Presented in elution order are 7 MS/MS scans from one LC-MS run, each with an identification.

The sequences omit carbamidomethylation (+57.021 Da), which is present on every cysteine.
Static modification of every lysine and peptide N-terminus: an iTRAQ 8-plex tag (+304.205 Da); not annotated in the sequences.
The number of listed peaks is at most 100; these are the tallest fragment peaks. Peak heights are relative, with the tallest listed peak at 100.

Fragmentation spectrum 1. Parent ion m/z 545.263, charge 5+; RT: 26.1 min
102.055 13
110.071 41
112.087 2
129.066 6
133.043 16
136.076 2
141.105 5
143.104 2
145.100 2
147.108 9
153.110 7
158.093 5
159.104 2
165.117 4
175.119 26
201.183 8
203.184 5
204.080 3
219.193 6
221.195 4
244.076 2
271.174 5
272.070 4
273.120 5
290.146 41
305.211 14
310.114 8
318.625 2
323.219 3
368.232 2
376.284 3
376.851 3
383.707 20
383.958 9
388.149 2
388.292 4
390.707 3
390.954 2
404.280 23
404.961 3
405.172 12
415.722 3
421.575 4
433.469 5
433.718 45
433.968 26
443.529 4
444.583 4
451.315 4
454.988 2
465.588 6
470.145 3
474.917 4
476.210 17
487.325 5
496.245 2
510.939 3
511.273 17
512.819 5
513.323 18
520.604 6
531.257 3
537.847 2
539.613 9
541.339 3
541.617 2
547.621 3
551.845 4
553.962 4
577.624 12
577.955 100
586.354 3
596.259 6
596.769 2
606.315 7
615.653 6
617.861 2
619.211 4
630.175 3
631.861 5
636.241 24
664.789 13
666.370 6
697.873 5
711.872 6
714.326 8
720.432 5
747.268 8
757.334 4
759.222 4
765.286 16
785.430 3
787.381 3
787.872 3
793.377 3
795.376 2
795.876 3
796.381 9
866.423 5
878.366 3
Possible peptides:
#1 VHKECCHGDLLECADDR (prob. 0.99)
Cleavages seen: 16 of 16; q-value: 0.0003
Ions assigned:
* 175.119 = y1
* 290.146 = y2
* 405.172 = y3
* 476.210 = y4
* 636.241 = y5
* 318.625 = y5++
* 765.286 = y6
* 878.366 = y7
* 404.280 = b1
* 541.339 = b2
* 271.174 = b2++
* 487.325 = b3++
* 551.845 = b4++
* 368.232 = b4+++
* 631.861 = b5++
* 421.575 = b5+++
* 711.872 = b6++
* 474.917 = b6+++
* 520.604 = b7+++
* 539.613 = b8+++
* 866.423 = b9++
* 577.955 = b9+++
* 615.653 = b10+++
* 158.093 = y1-NH3
* 273.120 = y2-NH3
* 388.149 = y3-NH3
* 619.211 = y5-NH3
* 310.114 = y5-NH3++
* 747.268 = y6-H2O
* 376.284 = a1
* 470.145 = int. CHGD
* 102.055 = imm. E
* 110.071 = imm. H
* 112.087 = imm. R-NH3
* 133.043 = imm. C(cam)
* 305.211 = cleaved tag

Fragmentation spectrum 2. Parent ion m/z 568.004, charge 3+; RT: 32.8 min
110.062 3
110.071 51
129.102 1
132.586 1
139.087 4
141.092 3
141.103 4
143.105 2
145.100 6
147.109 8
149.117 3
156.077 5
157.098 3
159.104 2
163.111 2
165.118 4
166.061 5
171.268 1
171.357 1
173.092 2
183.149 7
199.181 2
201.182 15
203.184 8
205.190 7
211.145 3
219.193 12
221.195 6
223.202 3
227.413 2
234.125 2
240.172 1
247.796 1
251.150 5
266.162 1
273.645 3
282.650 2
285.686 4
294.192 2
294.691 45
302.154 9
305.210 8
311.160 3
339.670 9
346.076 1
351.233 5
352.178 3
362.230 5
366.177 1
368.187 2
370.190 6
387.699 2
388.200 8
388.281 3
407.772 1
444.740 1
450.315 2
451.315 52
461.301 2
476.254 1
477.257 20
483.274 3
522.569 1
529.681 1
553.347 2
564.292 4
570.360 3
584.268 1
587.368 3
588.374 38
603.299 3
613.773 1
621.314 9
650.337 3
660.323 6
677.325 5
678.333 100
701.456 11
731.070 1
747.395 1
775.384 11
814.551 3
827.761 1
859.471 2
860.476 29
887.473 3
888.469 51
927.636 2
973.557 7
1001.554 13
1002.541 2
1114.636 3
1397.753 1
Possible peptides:
#1 GDSGGPLIIHK (prob. 0.99)
Cleavages seen: 10 of 10; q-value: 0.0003
Ions assigned:
* 451.315 = y1
* 588.374 = y2
* 294.691 = y2++
* 701.456 = y3
* 351.233 = y3++
* 814.551 = y4
* 407.772 = y4++
* 927.636 = y5
* 362.230 = b1
* 477.257 = b2
* 564.292 = b3
* 621.314 = b4
* 678.333 = b5
* 775.384 = b6
* 888.469 = b7
* 1001.554 = b8
* 1114.636 = b9
* 570.360 = y2-H2O
* 603.299 = b4-H2O
* 660.323 = b5-H2O
* 650.337 = a5
* 747.395 = a6
* 860.476 = a7
* 973.557 = a8
* 183.149 = int. PL-CO
* 211.145 = int. PL
* 251.150 = int. IH
* 110.071 = imm. H
* 305.210 = cleaved tag

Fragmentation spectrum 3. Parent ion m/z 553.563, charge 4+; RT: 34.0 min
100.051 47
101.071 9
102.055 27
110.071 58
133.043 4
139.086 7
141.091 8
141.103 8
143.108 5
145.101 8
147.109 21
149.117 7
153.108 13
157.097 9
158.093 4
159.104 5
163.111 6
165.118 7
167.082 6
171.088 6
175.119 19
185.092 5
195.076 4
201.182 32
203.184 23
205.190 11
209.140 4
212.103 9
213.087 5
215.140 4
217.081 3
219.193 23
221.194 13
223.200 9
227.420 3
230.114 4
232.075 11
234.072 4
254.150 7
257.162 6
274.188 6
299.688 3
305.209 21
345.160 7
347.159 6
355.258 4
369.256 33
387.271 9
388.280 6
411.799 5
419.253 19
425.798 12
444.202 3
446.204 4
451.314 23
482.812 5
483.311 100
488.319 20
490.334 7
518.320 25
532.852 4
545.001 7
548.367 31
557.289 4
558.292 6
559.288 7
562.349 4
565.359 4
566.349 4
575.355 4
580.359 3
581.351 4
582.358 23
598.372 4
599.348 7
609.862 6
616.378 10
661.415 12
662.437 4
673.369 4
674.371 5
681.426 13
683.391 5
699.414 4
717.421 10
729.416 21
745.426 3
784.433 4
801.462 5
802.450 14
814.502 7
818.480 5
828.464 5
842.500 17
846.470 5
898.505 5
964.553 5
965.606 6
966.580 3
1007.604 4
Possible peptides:
#1 KLDPSSEETQTLVR (prob. 0.99)
Cleavages seen: 11 of 13; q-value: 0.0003
Ions assigned:
* 175.119 = y1
* 274.188 = y2
* 387.271 = y3
* 488.319 = y4
* 616.378 = y5
* 717.421 = y6
* 846.470 = y7
* 369.256 = b1++
* 425.798 = b2++
* 965.606 = b3
* 483.311 = b3++
* 575.355 = b5++
* 683.391 = b7++
* 158.093 = y1-NH3
* 257.162 = y2-NH3
* 598.372 = y5-H2O
* 599.348 = y5-NH3
* 299.688 = y5-H2O++
* 699.414 = y6-H2O
* 828.464 = y7-H2O
* 566.349 = b5-H2O++
* 609.862 = b6-H2O++
* 101.071 = imm. Q
* 102.055 = imm. E
* 305.209 = cleaved tag
Probably mixed in: NVPNLHVMK (3+, m/z 554.00): y1 451.314, b2 518.320, y2 582.358, y3 681.426, b4 729.416, y4 818.480, b5 842.500

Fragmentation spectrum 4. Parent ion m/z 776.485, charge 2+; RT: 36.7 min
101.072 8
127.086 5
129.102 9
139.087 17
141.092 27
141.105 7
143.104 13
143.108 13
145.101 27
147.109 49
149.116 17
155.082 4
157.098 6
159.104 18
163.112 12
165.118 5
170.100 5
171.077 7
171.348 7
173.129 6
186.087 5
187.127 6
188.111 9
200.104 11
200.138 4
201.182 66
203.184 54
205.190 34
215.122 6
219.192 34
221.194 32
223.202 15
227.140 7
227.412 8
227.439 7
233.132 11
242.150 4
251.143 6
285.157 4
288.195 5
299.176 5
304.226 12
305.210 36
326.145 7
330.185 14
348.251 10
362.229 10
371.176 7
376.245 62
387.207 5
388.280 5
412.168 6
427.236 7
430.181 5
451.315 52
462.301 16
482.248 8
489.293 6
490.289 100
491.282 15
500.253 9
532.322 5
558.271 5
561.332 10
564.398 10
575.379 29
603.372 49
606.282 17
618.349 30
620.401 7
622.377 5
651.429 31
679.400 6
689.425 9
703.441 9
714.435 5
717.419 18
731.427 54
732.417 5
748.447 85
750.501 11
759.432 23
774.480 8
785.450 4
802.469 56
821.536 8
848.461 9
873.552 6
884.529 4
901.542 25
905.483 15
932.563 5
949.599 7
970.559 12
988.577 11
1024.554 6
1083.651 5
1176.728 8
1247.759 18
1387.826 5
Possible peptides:
#1 ANIQAVSLK (prob. 0.99)
Cleavages seen: 8 of 8; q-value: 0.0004
Ions assigned:
* 451.315 = y1
* 564.398 = y2
* 651.429 = y3
* 750.501 = y4
* 821.536 = y5
* 949.599 = y6
* 1176.728 = y8
* 376.245 = b1
* 490.289 = b2
* 603.372 = b3
* 731.427 = b4
* 802.469 = b5
* 901.542 = b6
* 988.577 = b7
* 932.563 = y6-NH3
* 785.450 = b5-NH3
* 970.559 = b7-H2O
* 1083.651 = b8-H2O
* 348.251 = a1
* 462.301 = a2
* 575.379 = a3
* 703.441 = a4
* 101.072 = imm. Q
* 305.210 = cleaved tag

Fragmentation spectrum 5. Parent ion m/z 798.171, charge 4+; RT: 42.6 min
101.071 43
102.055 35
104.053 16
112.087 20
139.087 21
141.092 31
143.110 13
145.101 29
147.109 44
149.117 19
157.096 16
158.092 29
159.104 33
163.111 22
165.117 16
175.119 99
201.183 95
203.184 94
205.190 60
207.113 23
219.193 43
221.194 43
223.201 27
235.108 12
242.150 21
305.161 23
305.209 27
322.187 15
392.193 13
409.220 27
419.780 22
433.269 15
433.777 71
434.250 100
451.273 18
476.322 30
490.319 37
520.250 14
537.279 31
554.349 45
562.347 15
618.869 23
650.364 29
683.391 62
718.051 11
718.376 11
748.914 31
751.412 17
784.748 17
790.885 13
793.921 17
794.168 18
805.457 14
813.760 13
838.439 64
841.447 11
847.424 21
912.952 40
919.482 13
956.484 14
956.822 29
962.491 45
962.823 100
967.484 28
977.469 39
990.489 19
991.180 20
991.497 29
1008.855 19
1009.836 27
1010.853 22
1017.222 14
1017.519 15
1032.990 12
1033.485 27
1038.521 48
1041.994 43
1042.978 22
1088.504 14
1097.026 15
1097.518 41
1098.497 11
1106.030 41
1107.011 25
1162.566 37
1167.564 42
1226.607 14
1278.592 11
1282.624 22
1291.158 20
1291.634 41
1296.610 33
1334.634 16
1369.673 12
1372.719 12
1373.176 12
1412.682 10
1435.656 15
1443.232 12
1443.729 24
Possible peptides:
#1 EKLQEEMLQREEAESTLQSFR (prob. 0.99)
Cleavages seen: 19 of 20; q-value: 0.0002
Ions assigned:
* 175.119 = y1
* 322.187 = y2
* 409.220 = y3
* 537.279 = y4
* 650.364 = y5
* 751.412 = y6
* 838.439 = y7
* 967.484 = y8
* 1038.521 = y9
* 1167.564 = y10
* 1296.610 = y11
* 790.885 = y13++
* 847.424 = y14++
* 912.952 = y15++
* 977.469 = y16++
* 1041.994 = y17++
* 1106.030 = y18++
* 1162.566 = y19++
* 919.482 = y20+++
* 434.250 = b1
* 433.777 = b2++
* 490.319 = b3++
* 554.349 = b4++
* 618.869 = b5++
* 683.391 = b6++
* 748.914 = b7++
* 805.457 = b8++
* 718.051 = b12+++
* 784.748 = b14+++
* 813.760 = b15+++
* 956.822 = b19+++
* 158.092 = y1-NH3
* 305.161 = y2-NH3
* 392.193 = y3-NH3
* 520.250 = y4-NH3
* 1278.592 = y11-H2O
* 1435.656 = y12-NH3
* 1032.990 = y17-H2O++
* 1033.485 = y17-NH3++
* 1097.026 = y18-H2O++
* 1097.518 = y18-NH3++
* 793.921 = p-NH3++++
* 207.113 = int. SF-CO
* 235.108 = int. SF
* 242.150 = int. LQ
* 101.071 = imm. Q
* 102.055 = imm. E
* 104.053 = imm. M
* 112.087 = imm. R-NH3
* 794.168 = p-NH3++++ M+1

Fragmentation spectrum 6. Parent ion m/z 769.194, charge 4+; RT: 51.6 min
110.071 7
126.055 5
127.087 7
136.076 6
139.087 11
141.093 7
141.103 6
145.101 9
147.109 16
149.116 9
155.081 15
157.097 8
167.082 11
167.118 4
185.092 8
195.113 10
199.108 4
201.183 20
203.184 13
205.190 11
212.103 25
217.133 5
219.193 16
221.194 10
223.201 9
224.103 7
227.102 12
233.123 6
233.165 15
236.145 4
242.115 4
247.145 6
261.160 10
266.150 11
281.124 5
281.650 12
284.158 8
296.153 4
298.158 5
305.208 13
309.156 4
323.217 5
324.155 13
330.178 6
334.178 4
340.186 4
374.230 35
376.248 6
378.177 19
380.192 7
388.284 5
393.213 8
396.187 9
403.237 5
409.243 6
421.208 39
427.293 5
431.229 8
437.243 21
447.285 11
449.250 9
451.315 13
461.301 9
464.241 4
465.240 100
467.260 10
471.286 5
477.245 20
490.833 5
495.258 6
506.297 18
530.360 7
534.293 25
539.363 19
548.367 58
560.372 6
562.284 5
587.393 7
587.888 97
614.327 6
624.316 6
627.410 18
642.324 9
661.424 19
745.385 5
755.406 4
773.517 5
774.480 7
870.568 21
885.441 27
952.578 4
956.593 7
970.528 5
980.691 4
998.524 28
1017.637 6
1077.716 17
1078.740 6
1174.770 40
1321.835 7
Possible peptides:
#1 CPPPELPGGPSVFIFPPKPK (prob. 0.90)
Cleavages seen: 9 of 19; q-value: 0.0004
Ions assigned:
* 451.315 = y1
* 548.367 = y2
* 490.833 = y3++
* 1077.716 = y4
* 539.363 = y4++
* 1174.770 = y5
* 587.888 = y5++
* 1321.835 = y6
* 661.424 = y6++
* 465.240 = b1
* 885.441 = b5
* 998.524 = b6
* 530.360 = y2-H2O
* 952.578 = y12-H2O++
* 437.243 = a1
* 534.293 = a2
* 970.528 = a6
* 212.103 = int. PGG
* 266.150 = int. PSV-H2O
* 284.158 = int. PSV
* 309.156 = int. PGGP
* 324.155 = int. PPE
* 340.186 = int. PEL
* 396.187 = int. PGGPS
* 421.208 = int. PPPE
* 431.229 = int. PSVF
* 627.410 = int. PPK
* 774.480 = int. FPPK
* 305.208 = cleaved tag

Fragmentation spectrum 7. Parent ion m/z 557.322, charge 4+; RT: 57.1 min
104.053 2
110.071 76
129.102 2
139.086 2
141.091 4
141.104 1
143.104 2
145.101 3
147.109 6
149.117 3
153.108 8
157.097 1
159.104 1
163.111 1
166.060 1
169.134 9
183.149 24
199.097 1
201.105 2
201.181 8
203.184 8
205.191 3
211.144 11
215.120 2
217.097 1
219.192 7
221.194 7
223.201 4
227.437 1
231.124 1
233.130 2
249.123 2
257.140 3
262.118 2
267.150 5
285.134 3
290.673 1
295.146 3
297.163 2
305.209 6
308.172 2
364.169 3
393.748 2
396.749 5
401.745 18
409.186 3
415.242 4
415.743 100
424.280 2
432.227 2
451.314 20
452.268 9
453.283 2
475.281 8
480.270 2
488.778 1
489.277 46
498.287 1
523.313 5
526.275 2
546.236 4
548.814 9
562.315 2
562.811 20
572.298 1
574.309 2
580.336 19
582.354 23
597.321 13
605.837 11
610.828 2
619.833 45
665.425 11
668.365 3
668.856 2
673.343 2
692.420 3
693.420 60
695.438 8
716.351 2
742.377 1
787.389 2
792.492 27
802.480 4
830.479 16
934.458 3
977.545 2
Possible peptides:
#1 FAGLHFFNPVPLMK (prob. 0.99)
Cleavages seen: 11 of 13; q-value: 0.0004
Ions assigned:
* 451.314 = y1
* 582.354 = y2
* 695.438 = y3
* 792.492 = y4
* 396.749 = y4++
* 523.313 = b2
* 580.336 = b3
* 693.420 = b4
* 830.479 = b5
* 415.743 = b5++
* 977.545 = b6
* 489.277 = b6++
* 562.811 = b7++
* 619.833 = b8++
* 480.270 = b6-H2O++
* 610.828 = b8-H2O++
* 424.280 = a1
* 665.425 = a4
* 802.480 = a5
* 183.149 = int. PL-CO
* 211.144 = int. PL
* 257.140 = int. HF-CO
* 262.118 = int. FN
* 285.134 = int. HF
* 308.172 = int. GLH
* 409.186 = int. FFN
* 104.053 = imm. M
* 110.071 = imm. H
* 305.209 = cleaved tag

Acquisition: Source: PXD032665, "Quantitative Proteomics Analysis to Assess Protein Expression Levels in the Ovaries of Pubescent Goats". In terms of species, the sample is from Capra hircus. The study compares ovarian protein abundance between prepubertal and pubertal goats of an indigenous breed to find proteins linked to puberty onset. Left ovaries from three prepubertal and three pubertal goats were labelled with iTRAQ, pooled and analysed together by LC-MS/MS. Conditions of this sample: strain: Anhui white goat; material: ovary; itraq mix: prepubertal and pubertal ovaries. Proteins were subjected to digestion with trypsin. Recorded on Q Exactive HF.